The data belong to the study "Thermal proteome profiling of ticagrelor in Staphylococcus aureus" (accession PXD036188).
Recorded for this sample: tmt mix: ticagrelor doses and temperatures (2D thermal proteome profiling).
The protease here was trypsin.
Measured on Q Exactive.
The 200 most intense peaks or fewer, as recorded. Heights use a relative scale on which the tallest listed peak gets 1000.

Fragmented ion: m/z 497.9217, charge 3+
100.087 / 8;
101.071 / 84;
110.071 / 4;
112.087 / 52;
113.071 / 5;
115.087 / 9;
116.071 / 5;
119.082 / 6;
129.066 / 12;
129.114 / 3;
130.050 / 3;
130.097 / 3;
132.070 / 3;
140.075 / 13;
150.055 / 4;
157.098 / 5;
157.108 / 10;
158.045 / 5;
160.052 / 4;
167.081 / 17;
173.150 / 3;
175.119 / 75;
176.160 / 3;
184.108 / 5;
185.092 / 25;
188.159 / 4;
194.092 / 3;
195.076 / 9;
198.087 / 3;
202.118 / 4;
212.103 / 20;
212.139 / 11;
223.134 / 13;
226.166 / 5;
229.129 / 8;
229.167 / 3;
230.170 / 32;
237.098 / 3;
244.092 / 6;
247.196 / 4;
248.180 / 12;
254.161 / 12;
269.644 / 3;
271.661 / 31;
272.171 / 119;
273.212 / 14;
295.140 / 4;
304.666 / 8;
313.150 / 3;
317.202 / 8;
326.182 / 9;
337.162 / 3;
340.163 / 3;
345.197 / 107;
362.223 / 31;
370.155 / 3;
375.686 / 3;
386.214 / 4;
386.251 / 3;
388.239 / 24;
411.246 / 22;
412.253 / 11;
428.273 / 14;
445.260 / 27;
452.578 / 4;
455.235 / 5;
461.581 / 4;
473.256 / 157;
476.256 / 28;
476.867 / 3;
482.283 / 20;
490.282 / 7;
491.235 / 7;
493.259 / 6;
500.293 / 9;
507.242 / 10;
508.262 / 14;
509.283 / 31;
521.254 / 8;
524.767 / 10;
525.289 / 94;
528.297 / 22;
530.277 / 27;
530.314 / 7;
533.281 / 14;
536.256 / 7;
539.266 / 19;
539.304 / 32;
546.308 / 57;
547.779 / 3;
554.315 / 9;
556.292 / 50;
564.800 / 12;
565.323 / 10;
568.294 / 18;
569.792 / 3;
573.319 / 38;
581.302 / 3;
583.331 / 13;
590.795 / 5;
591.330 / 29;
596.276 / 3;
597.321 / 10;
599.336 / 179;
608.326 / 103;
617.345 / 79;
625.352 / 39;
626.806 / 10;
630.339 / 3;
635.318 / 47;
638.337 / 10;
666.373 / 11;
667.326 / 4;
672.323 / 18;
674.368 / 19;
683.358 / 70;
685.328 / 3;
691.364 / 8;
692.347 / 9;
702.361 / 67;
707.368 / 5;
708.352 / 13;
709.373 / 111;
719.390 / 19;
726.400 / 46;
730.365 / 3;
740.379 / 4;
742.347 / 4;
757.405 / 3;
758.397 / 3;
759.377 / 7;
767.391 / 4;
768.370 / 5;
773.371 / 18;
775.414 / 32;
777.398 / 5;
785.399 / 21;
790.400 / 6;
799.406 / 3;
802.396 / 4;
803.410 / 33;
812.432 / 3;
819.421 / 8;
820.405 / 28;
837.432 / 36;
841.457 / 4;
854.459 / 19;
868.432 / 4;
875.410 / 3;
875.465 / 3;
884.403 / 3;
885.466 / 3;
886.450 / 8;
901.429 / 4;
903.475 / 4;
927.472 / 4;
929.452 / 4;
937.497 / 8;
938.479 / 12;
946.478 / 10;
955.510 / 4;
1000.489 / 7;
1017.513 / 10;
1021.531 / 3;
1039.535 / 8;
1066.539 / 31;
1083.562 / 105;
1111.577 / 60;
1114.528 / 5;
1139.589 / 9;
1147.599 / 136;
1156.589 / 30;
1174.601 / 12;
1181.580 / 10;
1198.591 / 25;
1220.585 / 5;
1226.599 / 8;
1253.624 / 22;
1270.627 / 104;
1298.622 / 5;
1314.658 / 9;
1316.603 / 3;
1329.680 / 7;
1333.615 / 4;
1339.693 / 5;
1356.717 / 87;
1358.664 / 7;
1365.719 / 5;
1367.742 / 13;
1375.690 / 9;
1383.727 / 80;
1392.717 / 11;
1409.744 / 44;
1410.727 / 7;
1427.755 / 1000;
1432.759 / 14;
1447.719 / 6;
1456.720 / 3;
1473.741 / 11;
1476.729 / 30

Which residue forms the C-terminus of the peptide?
Arginine, i.e. R.

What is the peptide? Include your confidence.
(tmt)-DQTQTM(ox)NRPR
How sure: very high, 99%

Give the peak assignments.
Imm-Q 101.071 | Imm-R-NH3 112.087 | Imm-R 129.114 | y1-H2O 157.108 | y1 175.119 | intact tag 230.170 | y2-H2O 254.161 | y4 2+ 271.661 | y2 272.171 | a1 317.202 | b1 345.197 | y3-NH3 411.246 | y3-NH3 isotope 412.253 | y3 428.273 | a2 445.260 | b2 473.256 | y4-NH3 525.289 | a3 546.308 | b3-H2O 556.292 | y5-CH4SO 625.352 | y5-NH3 672.323 | a4 674.368 | b4-NH3 685.328 | b4 702.361 | y6-CH4SO 726.400 | y6-NH3 773.371 | a5 775.414 | b5-H2O 785.399 | y6 790.400 | b5 803.410 | y7-CH4SO 854.459 | b6-CH4SO 886.450 | y7-NH3 901.429 | y8-CH4SO 955.510 | b7-CH4SO 1000.489 | y9-CH4SO 1083.562 | b8-CH4SO 1156.589 | b8 1220.585

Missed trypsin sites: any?
It has none.

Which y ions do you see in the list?
y1, y2, y3, y4 and y6.

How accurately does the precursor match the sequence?
Using the theoretical m/z of 497.9227, one obtains an error of -2.0 ppm.